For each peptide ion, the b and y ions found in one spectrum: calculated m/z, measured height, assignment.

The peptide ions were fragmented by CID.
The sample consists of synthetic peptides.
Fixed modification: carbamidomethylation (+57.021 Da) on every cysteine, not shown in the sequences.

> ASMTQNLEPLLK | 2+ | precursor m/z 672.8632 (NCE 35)
260.197 60 y2
373.281 50 y3
391.165 60 b4
470.334 999 y4
477.785 30 y8²⁺
519.223 90 b5
528.308 130 y9²⁺
593.829 220 y10²⁺
599.376 420 y5
633.266 70 b6
637.345 50 y11²⁺
712.460 190 y6
746.350 110 b7
826.503 340 y7
875.393 260 b8
954.562 160 y8
972.445 20 b9
1055.609 140 y9
1085.530 40 b10
1186.650 10 y10
1198.614 150 b11

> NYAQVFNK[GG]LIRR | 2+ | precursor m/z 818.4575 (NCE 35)
278.114 360 b2
331.220 250 y2
349.151 460 b3
444.304 100 y3
457.288 50 y6²⁺
477.209 130 b4
530.822 240 y7²⁺
540.267 430 b8²⁺
557.388 80 y4
576.278 240 b5
580.357 130 y8²⁺
596.809 30 b9²⁺
644.386 160 y9²⁺
653.351 60 b10²⁺
679.904 200 y10²⁺
723.346 410 b6
731.402 380 b11²⁺
761.436 999 y11²⁺
799.526 80 y5
913.569 40 y6
1060.637 70 y7
1079.527 160 b8
1159.706 40 y8
1192.611 60 b9
1287.764 20 y9
1305.695 30 b10
1358.802 10 y10
1461.796 410 b11

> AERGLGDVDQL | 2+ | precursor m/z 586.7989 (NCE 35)
201.087 40 b2
260.160 60 y2
357.188 90 b3
375.187 70 y3
399.709 40 b8²⁺
414.210 20 b4
457.222 150 b9²⁺
474.256 170 y4
486.759 60 y9²⁺
521.252 999 b10²⁺
527.294 120 b5
551.280 60 y10²⁺
646.304 50 y6
699.342 100 b7
759.388 10 y7
798.410 210 b8
816.410 60 y8
913.437 220 b9
972.511 20 y9
1041.496 50 b10

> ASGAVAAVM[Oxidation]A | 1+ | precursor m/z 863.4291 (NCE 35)
287.135 10 b4
336.159 30 y3
386.203 30 b5
407.196 60 y4
457.241 130 b6
478.233 220 y5
528.278 340 b7
577.301 90 y6
627.346 939 b8
648.339 40 y7
705.360 60 y8
774.381 999 b9
792.392 80 y9